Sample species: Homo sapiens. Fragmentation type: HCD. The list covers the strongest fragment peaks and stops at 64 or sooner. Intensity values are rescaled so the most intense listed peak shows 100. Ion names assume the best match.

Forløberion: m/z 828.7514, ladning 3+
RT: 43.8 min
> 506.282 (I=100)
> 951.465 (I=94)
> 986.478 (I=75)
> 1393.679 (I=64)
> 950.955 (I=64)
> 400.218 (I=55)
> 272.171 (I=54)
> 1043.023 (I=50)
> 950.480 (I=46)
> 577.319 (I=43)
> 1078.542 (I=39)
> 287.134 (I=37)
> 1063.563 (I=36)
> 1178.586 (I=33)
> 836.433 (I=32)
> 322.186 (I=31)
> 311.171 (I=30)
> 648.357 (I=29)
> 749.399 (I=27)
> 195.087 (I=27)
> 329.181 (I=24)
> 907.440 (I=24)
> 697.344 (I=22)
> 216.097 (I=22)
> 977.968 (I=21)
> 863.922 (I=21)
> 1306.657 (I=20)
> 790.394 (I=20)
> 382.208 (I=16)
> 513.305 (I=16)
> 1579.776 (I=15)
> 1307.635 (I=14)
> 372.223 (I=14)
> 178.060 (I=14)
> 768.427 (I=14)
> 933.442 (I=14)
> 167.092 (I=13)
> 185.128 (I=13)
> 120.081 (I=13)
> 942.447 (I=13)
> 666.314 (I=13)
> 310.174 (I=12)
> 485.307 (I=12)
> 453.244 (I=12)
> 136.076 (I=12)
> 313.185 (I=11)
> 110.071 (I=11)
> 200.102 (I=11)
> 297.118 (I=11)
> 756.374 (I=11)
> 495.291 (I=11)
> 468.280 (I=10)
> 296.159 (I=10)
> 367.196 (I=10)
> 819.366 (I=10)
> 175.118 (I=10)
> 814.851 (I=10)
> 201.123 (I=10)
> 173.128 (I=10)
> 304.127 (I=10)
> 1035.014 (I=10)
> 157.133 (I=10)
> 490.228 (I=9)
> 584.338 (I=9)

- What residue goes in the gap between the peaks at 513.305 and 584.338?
  Spacing 71.033 -> alanine (A), residue mass 71.037.

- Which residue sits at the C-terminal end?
  It is arginine (R).

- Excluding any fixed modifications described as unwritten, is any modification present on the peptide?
  No.

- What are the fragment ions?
  175.118 (y1 +R) | 272.171 (y2 +P) | 506.282 (y4 +PH) | 577.319 (y5 +A) | 648.357 (y6 +A) | 749.399 (y7 +T) | 836.433 (y8 +S) | 950.480 (y9 +N) | 1063.563 (y10 +L) | 1393.679 (y13 +SQD) | 697.344 (y13²⁺) | 1579.776 (y15 +SV) | 790.394 (y15²⁺) | 863.922 (y16²⁺ +F) | 907.440 (y17²⁺ +S) | 950.955 (y18²⁺ +S) | 986.478 (y19²⁺ +A) | 1043.023 (y20²⁺ +L) | 1078.542 (y21²⁺ +A) | 201.123 (b2 +LS) | 329.181 (b3 +Q) | 400.218 (b4 +A) | 513.305 (b5 +L) | 584.338 (b6 +A) | 1306.657 (b13) | 933.442 (y9-NH3) | 942.447 (y18-NH3²⁺) | 977.968 (y19-NH3²⁺) | 311.171 (b3-H2O) | 382.208 (b4-H2O) | 495.291 (b5-H2O) | 173.128 (a2) | 372.223 (a4) | 485.307 (a5) | 157.133 (internal AL-CO) | 185.128 (internal AL) | 200.102 (internal QA) | 216.097 (internal SQ) | 287.134 (internal SQA) | 313.185 (internal QAL) | 110.071 (H immonium) | 120.081 (F immonium) | 951.465 (y18²⁺ 13C)

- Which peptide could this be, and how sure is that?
  * LSQALASSFSVSQDLNSTAAPHPR, almost certain, 99%

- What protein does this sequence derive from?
  Snurportin-1 (SNUPN, O95149), residues 4 to 27.